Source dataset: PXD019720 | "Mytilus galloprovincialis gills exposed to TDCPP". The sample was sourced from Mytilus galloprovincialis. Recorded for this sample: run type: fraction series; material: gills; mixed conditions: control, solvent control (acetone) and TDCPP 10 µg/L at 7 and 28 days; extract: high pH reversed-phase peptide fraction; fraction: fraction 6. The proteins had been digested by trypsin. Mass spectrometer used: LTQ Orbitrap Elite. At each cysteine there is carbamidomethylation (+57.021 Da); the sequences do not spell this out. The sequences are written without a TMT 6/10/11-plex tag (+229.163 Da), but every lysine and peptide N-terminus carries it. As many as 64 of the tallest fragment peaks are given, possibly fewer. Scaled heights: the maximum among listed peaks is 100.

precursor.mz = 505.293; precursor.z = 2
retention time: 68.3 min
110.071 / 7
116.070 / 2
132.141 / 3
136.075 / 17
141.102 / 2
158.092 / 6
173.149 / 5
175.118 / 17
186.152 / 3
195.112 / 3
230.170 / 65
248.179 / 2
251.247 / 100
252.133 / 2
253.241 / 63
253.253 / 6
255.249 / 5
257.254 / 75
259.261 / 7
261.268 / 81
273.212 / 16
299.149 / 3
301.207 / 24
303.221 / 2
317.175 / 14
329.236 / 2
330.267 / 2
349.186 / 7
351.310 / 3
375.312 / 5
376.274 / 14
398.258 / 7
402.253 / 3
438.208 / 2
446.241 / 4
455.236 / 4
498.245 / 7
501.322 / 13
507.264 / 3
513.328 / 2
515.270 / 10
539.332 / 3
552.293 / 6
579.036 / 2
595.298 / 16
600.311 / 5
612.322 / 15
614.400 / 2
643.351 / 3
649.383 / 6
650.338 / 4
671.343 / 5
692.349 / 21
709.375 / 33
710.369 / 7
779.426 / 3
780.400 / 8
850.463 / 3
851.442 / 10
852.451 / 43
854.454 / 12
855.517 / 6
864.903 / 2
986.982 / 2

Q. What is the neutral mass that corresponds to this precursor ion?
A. M = (m/z − 1.00728) × 2 = 1008.571 Da.

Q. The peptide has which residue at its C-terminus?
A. It is arginine (R).

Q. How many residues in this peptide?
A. It contains 7 residues.

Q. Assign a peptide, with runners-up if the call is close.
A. APPPGWR (98%)

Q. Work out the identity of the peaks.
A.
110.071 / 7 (unknown)
116.070 / 2 (unknown)
132.141 / 3 (unknown)
136.075 / 17 (unknown)
141.102 / 2 (unknown)
158.092 / 6 (y(1)-NH3)
173.149 / 5 (unknown)
175.118 / 17 (y(1))
186.152 / 3 (unknown)
195.112 / 3 (unknown)
230.170 / 65 (cleaved tag)
248.179 / 2 (unknown)
251.247 / 100 (unknown)
252.133 / 2 (int PPG)
253.241 / 63 (unknown)
253.253 / 6 (unknown)
255.249 / 5 (unknown)
257.254 / 75 (unknown)
259.261 / 7 (unknown)
261.268 / 81 (unknown)
273.212 / 16 (a(1))
299.149 / 3 (unknown)
301.207 / 24 (b(1))
303.221 / 2 (unknown)
317.175 / 14 (unknown)
329.236 / 2 (unknown)
330.267 / 2 (unknown)
349.186 / 7 (int PPPG)
351.310 / 3 (unknown)
375.312 / 5 (unknown)
376.274 / 14 (unknown)
398.258 / 7 (b(2))
402.253 / 3 (unknown)
438.208 / 2 (unknown)
446.241 / 4 (unknown)
455.236 / 4 (unknown)
498.245 / 7 (y(4)-NH3)
501.322 / 13 (unknown)
507.264 / 3 (unknown)
513.328 / 2 (unknown)
515.270 / 10 (y(4))
539.332 / 3 (unknown)
552.293 / 6 (unknown)
579.036 / 2 (unknown)
595.298 / 16 (y(5)-NH3)
600.311 / 5 (unknown)
612.322 / 15 (y(5))
614.400 / 2 (unknown)
643.351 / 3 (unknown)
649.383 / 6 (b(5))
650.338 / 4 (unknown)
671.343 / 5 (unknown)
692.349 / 21 (y(6)-NH3)
709.375 / 33 (y(6))
710.369 / 7 (unknown)
779.426 / 3 (unknown)
780.400 / 8 (unknown)
850.463 / 3 (unknown)
851.442 / 10 (unknown)
852.451 / 43 (unknown)
854.454 / 12 (unknown)
855.517 / 6 (unknown)
864.903 / 2 (unknown)
986.982 / 2 (unknown)